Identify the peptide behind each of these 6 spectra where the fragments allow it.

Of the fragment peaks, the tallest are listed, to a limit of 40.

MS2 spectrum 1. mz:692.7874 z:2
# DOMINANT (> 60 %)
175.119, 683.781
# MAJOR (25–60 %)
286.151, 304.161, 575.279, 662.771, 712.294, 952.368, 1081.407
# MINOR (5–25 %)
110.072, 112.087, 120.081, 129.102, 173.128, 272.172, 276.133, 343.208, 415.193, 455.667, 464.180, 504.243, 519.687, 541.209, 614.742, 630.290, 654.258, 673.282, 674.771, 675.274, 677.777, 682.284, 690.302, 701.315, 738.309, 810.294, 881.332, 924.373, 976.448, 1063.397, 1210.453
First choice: SLQEQADAAEER, carrying a calcium ion in place of two protons (+37.947 Da) at an undetermined site - strong
Annotation: 112.09 is imm. R-17, 173.13 is a2, 175.12 is y1, 286.15 is y2-18, 304.16 is y2, 415.19 is y3-18, 504.24 is y4, 575.28 is y5, 673.28 is y6-17, 683.78 is precursor-18^2, 690.30 is y6, 810.29 is b7, 881.33 is b8, 924.37 is a9, 952.37 is b9, 1063.40 is b10-18, 1081.41 is b10, 1210.45 is b11

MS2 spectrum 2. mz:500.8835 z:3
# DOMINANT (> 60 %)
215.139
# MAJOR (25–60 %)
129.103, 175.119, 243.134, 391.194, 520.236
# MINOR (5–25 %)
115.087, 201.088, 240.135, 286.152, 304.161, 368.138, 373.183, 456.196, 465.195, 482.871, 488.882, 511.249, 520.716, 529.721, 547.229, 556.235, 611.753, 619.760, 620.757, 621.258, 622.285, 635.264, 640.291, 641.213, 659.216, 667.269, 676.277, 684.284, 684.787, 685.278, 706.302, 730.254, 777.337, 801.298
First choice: LEEAEKAADESER, carrying an aluminium ion in place of three protons (+23.958 Da) at an undetermined site - strong
Annotation: 175.12 is y1, 201.09 is int(EA), 215.14 is a2, 243.13 is b2, 286.15 is y2-18, 304.16 is y2, 373.18 is y3-18, 391.19 is y3, 456.20 is y8-18^2, 465.20 is y8^2, 520.24 is y4, 520.72 is y9-18^2, 529.72 is y9^2, 556.24 is y10-18^2, 620.76 is y11-18^2, 621.26 is y11-18^2 M+1, 641.21 is y5-18, 659.22 is y5, 685.28 is y12-18^2, 730.25 is y6, 801.30 is y7

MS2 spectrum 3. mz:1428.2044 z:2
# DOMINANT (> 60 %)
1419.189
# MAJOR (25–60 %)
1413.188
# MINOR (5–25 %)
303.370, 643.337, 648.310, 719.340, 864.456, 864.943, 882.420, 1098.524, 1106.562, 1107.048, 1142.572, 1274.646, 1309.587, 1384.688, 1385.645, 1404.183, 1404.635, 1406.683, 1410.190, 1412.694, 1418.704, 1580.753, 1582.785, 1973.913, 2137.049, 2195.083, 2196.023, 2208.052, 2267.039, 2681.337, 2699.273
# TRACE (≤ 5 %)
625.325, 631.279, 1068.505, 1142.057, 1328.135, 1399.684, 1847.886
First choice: SLGSVQAPSYGARPVSSAASVYAGAGGSGSR with an M+1 precursor - very weak
Annotation: 625.33 is b7-18, 631.28 is y8-17, 643.34 is b7, 648.31 is y8, 719.34 is y9, 882.42 is y10, 1068.51 is y12, 1106.56 is y24^2, 1142.06 is y25^2, 1274.65 is b13, 1418.70 is precursor-18^2, 1419.19 is precursor-17^2, 1580.75 is y18, 1847.89 is y21-17, 2195.08 is y24-17

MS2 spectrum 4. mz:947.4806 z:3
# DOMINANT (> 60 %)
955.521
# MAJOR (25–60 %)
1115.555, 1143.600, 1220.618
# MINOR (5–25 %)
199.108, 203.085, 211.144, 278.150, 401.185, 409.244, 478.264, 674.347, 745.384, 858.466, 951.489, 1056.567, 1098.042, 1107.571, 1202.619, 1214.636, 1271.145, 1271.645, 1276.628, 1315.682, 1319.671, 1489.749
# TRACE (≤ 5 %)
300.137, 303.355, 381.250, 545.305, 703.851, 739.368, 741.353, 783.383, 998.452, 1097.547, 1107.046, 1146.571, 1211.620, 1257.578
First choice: no peptide assigned

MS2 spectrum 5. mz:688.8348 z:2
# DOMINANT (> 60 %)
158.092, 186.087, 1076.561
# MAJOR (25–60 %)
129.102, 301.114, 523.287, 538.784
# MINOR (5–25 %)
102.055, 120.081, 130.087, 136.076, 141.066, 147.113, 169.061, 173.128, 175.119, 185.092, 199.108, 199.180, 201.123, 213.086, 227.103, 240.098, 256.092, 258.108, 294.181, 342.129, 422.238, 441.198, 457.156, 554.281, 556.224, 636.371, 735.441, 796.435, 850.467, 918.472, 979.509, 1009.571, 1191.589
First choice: (+57.02)-GADPEDVITGAFK - moderate
Annotation: 102.06 is imm. E, 120.08 is imm. F, 129.10 is y1-18, 130.09 is y1-17, 147.11 is y1, 158.09 is a2, 185.09 is int(DP-28), 186.09 is b2, 199.11 is int(PE-28), 213.09 is int(DP), 227.10 is int(PE), 294.18 is y2, 301.11 is b3, 342.13 is int(DPE), 422.24 is y4, 441.20 is int(PEDV), 457.16 is int(DPED), 523.29 is y5, 538.78 is y10^2, 554.28 is int(PEDVI), 636.37 is y6, 735.44 is y7, 850.47 is y8, 979.51 is y9, 1076.56 is y10, 1191.59 is y11

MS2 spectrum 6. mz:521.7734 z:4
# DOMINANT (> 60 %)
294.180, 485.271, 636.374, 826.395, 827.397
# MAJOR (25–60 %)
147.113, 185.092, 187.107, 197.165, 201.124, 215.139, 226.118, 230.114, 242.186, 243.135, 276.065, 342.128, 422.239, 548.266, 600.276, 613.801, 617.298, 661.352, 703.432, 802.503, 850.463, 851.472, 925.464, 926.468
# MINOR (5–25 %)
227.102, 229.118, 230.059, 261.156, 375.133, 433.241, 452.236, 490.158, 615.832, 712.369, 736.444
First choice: unidentified

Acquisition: The material is from Homo sapiens. Tumor lysates were ultracentrifuged and about 60 mg protein was immunoprecipitated with HA-agarose. Eluates in 8M urea were TCA-precipitated, reduced, alkylated, trypsin-digested and C18-desalted. Technical duplicates were run on Easy nLC 1200 with Q Exactive HF. Recorded for this sample: material: cell-derived xenograft tumor; extract: HA-agarose immunoprecipitate, tryptic digest. Cleaved with trypsin. The measurements used Q Exactive HF as the mass spectrometer and HCD for fragmentation.